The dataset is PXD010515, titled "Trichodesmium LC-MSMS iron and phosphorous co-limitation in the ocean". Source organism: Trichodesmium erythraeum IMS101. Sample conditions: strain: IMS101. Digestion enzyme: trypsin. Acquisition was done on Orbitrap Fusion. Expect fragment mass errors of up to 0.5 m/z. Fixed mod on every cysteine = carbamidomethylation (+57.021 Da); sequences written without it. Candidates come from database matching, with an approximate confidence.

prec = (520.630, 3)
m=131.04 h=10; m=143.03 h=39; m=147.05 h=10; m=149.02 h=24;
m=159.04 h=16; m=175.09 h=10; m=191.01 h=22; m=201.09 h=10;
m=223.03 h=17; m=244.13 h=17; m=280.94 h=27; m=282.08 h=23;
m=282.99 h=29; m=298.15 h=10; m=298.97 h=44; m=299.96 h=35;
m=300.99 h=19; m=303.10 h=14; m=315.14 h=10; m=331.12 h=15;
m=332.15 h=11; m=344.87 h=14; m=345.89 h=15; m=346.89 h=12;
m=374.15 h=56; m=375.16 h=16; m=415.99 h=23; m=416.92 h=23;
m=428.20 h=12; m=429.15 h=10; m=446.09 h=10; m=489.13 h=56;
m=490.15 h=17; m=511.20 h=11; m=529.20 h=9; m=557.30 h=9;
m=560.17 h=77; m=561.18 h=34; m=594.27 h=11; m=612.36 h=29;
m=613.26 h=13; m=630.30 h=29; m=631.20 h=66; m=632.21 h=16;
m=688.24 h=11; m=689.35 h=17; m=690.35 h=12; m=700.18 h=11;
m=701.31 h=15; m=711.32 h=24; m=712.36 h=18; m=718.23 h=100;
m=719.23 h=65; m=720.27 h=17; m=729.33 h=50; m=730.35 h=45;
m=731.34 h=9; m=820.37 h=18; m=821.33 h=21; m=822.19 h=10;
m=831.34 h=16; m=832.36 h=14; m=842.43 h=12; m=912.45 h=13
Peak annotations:
175.09 y1
303.10 y3
374.15 y4
489.13 y5
560.17 y6
631.20 y7
718.23 y8
831.34 y9
315.14 b3
428.20 b4
529.20 b5
630.30 b6
729.33 b7
842.43 b8
594.27 b12++
511.20 b5-H2O
711.32 b7-H2O
701.31 a7 or y8-NH3
375.16 y4 13C
490.15 y5 13C
561.18 y6 13C
632.21 y7 13C
Potential peptides: {"KSVITTVISAADAAGR": 0.99}
Mods: none | Monoisotopic mass: 1558.8679 Da | Intensity explained: 45% | From protein: Phycobilisome protein (Tery_0996, Q117F0) | Residues: 2-17 | Protein's organism: Trichodesmium erythraeum | Stretches of unproven order: K1-V3, A14-G15